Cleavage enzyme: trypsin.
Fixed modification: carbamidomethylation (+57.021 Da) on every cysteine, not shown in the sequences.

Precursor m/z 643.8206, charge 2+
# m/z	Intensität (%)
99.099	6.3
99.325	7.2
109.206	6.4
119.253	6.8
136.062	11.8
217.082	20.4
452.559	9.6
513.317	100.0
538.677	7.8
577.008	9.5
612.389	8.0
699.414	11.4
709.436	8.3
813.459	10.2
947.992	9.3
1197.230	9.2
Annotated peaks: y5 513.317; y6 +V 612.389; y7 +S 699.414; y8 +N 813.459; b2 +TD 217.082
Top hit: TDEQNSVPALGR
ID confidence: probable
Runners-up: none
Modifications: none
Calculated monoisotopic mass: 1285.6262 Da
Mass error: +0.3 ppm
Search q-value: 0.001